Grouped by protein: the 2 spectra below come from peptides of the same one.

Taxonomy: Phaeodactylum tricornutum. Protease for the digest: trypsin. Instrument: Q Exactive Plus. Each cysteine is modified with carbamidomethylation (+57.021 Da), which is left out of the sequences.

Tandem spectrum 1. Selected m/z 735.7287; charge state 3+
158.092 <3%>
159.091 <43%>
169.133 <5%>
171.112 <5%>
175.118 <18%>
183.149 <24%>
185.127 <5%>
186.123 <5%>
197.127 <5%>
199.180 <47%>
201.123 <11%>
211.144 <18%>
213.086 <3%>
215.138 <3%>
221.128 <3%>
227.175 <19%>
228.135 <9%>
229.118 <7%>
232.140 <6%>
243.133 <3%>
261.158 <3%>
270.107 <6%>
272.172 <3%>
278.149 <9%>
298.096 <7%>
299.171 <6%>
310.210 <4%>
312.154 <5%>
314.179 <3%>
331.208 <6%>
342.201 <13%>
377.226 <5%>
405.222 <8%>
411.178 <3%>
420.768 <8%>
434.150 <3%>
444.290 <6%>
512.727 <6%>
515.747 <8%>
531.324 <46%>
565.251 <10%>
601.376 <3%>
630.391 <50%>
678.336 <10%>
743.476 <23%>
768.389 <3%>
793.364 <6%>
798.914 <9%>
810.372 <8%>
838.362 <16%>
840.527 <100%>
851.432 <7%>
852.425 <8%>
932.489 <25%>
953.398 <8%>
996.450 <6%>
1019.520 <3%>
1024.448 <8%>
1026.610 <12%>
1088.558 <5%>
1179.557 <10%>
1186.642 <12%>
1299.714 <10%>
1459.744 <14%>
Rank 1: LLDPGLHCLCWPLVSIVGR - confident, 99%
Assigned peaks: 158.092 -> y1-NH3, 159.091 -> immonium W, 171.112 -> int. GL, 175.118 -> y1, 183.149 -> int. PL-CO, 199.180 -> a2, 201.123 -> int. SI, 211.144 -> int. PL, 213.086 -> int. DP, 227.175 -> b2, 229.118 -> int. LD, 232.140 -> y2, 270.107 -> int. DPG, 298.096 -> int. HC, 310.210 -> int. PLV, 314.179 -> y3-NH3, 331.208 -> y3, 342.201 -> b3, 405.222 -> int. PGLH, 411.178 -> int. LHC, 420.768 -> y8++, 434.150 -> int. CLC, 444.290 -> y4, 531.324 -> y5, 565.251 -> int. PGLHC, 630.391 -> y6, 678.336 -> int. PGLHCL, 743.476 -> y7, 798.914 -> y13++, 840.527 -> y8, 932.489 -> y16++, 1019.520 -> b9, 1026.610 -> y9, 1179.557 -> b10, 1186.642 -> y10, 1299.714 -> y11, 1459.744 -> y12

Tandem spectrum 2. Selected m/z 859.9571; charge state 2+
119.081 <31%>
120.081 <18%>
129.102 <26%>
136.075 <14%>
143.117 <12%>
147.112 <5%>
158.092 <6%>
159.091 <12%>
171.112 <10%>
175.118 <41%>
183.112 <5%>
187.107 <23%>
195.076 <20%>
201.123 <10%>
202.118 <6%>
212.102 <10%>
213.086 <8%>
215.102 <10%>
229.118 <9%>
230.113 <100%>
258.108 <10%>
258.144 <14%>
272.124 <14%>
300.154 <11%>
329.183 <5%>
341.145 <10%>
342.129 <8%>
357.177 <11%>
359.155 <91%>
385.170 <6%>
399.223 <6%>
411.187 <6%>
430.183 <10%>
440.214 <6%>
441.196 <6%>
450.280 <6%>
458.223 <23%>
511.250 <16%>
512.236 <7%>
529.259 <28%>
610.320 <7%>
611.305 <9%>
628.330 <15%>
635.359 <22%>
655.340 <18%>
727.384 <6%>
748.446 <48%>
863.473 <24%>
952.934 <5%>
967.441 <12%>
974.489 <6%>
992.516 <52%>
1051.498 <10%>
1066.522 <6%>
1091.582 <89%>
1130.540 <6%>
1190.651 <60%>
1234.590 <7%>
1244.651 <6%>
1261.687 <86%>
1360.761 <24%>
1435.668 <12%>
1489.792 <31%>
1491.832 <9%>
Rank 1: TQEVAVVEDLGQFKR - confident, 99%
Assigned peaks: 120.081 -> immonium F, 143.117 -> int. VA-CO, 158.092 -> y1-NH3, 171.112 -> int. VA, 175.118 -> y1, 201.123 -> int. EV-CO, 202.118 -> a2, 212.102 -> b2-H2O, 213.086 -> b2-NH3, 229.118 -> int. EV, 230.113 -> b2, 258.108 -> int. QE, 300.154 -> int. EVA, 341.145 -> b3-H2O, 342.129 -> b3-NH3, 357.177 -> int. QEV, 359.155 -> b3, 399.223 -> int. EVAV, 440.214 -> b4-H2O, 441.196 -> b4-NH3, 450.280 -> y3, 458.223 -> b4, 511.250 -> b5-H2O, 512.236 -> b5-NH3, 529.259 -> b5, 610.320 -> b6-H2O, 611.305 -> b6-NH3, 628.330 -> b6, 635.359 -> y5, 748.446 -> y6, 863.473 -> y7, 992.516 -> y8, 1091.582 -> y9, 1190.651 -> y10, 1244.651 -> y11-NH3, 1261.687 -> y11, 1360.761 -> y12, 1489.792 -> y13

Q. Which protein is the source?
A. Band 7 domain-containing protein (PTTT1_LOCUS55582, A0A8J9XDT1).

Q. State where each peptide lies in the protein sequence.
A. TQEVAVVEDLGQFKR (20-34), LLDPGLHCLCWPLVSIVGR (35-53).

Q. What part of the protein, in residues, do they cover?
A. 34 of 292 amino acid residues (12%).